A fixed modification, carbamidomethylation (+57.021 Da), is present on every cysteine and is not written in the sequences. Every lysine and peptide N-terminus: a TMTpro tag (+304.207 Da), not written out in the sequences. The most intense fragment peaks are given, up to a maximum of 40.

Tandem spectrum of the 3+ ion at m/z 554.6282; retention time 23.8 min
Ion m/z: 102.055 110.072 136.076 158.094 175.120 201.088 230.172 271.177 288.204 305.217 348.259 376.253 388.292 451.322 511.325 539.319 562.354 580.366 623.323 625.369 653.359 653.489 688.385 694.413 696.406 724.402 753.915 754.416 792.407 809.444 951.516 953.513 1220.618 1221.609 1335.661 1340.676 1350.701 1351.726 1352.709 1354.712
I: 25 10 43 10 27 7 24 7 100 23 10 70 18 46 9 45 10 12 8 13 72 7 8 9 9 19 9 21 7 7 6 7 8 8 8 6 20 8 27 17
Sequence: AYNAEDNEK
Probability: 99%
Modified residues: only the fixed ones; Error: +4.5 ppm; Intensity explained: 55%; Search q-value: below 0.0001; Protein: CXXC motif containing zinc binding protein (Czib, Q8BHG2); Residues: 85-93
Matched peaks: y1 at 451.32, y2 at 580.37, y3 at 694.41, y4 at 809.44, b1 at 376.25, b2 at 539.32, b3 at 653.36, b4 at 724.40, y2-H2O at 562.35, y4-NH3 at 792.41, a1 at 348.26, a2 at 511.33, a3 at 625.37, a4 at 696.41, AE internal at 201.09, immonium E at 102.06, immonium Y at 136.08, cleaved tag at 305.22

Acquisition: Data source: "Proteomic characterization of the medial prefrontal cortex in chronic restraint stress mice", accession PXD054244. This one is from Mus musculus. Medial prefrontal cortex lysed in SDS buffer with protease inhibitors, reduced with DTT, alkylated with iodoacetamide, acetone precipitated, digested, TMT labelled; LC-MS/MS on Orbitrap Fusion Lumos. The digesting enzyme was trypsin. Acquisition was done on Orbitrap Fusion Lumos.